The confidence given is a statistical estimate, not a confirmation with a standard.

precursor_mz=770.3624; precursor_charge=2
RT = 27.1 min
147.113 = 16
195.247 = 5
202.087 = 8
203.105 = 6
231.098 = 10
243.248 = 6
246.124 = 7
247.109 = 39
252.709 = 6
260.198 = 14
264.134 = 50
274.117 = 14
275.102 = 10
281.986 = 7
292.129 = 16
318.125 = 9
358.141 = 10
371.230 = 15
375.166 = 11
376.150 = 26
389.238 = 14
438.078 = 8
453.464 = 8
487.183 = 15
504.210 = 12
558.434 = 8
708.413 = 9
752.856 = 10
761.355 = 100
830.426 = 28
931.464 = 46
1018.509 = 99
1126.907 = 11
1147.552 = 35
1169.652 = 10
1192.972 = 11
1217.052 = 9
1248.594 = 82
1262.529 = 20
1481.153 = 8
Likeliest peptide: QYTESTD(-18.01)GSSIEIK
Confidence: 45%
Not ruled out: QYTESTDGS(-18.01)SIEIK - 20%; QYTESTDGSS(-18.01)IEIK - 20%; other - 15%
The fragments leave the site open.
Protein: Probable alpha,alpha-trehalose-phosphate synthase [UDP-forming] 7 (TPS7, Q9LMI0); Location: 685-698; Observed mass: 1538.710 Da
Annotation for the leading candidate: precursor-H2O++ 761.355, y10 1018.509, y12 1248.594, a2 264.134, y9 931.464, y11 1147.552, y8 830.426, b3-NH3 376.150, b12-H2O 1262.529, y1 147.113, b2 292.129, y3-H2O 371.230, y2 260.198, y3 389.238, b2-H2O 274.117, b4-H2O 504.210, b3-H2O 375.166, b2-NH3 275.102, internal TE 231.098, internal TE-CO 203.105

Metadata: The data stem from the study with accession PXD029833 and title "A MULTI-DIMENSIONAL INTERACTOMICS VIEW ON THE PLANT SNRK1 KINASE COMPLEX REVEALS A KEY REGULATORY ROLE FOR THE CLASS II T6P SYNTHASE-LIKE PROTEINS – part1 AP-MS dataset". Taxon: Arabidopsis thaliana. Peptides were generated by digestion with trypsin.